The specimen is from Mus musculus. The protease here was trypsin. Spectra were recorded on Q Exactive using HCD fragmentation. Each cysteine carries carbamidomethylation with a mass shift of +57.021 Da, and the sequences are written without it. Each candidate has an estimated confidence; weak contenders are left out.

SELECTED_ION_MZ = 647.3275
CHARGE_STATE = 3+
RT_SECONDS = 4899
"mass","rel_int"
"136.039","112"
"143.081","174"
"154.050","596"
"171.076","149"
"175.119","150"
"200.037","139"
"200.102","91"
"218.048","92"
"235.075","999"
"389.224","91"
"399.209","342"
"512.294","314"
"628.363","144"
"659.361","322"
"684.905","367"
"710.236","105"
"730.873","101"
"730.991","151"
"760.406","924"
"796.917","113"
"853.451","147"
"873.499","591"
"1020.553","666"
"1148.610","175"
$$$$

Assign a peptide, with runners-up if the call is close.
SM(+15.99)IGSTAQQFLTFLSHR [high]

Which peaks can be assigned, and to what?
ion	m/z
b2-CH4SO	171.076
y1	175.119
internal-AQ	200.102
b2	235.075
y3	399.209
y4	512.294
y5	659.361
y6	760.406
y14++	796.917
y15++	853.451
y7	873.499
y8	1020.553
y9	1148.610

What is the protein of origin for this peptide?
Phosphatidylinositol 3,4,5-trisphosphate 5-phosphatase 2 (Inppl1, Q6P549), residues 844 to 860.